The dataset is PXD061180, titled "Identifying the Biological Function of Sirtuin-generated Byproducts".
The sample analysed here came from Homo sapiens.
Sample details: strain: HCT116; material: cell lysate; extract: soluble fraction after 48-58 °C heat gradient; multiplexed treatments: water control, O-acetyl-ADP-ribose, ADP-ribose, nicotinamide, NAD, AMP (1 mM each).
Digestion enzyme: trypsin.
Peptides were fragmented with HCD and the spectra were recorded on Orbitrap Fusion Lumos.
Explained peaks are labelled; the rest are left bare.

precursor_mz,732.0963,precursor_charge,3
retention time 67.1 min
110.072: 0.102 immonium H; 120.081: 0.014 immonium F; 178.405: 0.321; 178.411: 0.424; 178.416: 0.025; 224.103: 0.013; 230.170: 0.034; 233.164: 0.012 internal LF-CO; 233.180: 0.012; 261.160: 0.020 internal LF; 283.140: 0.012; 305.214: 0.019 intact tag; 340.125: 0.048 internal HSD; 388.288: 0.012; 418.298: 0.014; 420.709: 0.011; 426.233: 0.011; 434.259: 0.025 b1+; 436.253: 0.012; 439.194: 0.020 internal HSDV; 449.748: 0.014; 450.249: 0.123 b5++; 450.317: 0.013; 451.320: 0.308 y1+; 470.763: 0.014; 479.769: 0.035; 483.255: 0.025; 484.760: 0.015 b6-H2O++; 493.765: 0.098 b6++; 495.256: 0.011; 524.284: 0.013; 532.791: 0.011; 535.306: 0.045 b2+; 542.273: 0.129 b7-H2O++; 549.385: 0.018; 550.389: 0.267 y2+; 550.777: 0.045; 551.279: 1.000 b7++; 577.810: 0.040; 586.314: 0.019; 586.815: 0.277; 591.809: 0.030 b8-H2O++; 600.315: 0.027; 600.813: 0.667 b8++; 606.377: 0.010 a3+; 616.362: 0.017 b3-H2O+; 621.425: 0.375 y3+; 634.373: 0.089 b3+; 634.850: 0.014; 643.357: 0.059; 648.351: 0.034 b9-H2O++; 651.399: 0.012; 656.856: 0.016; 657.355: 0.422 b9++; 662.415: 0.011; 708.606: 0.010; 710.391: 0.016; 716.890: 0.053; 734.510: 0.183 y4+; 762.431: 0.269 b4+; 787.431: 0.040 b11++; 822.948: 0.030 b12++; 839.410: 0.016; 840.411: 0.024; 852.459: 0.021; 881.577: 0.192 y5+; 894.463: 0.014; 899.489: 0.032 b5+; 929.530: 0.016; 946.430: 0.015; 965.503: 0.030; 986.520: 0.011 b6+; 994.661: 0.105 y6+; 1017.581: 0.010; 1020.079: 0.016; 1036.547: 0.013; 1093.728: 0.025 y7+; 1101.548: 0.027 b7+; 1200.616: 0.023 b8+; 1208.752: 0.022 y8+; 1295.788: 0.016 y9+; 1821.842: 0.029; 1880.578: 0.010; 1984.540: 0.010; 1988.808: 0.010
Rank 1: [TMTpro]-ETVQHSDVLFLAVK[TMTpro]
Probability: 0.99
Lower-ranked matches: none
PTMs: a TMTpro tag on the N-terminus and a TMTpro tag on K14
Elemental formula: C88[13C]14H166N20[15N]4O28
Intensity explained: 72%
Source protein: Pyrroline-5-carboxylate reductase 1, mitochondrial (PYCR1, P32322)
Protein positions: 58-71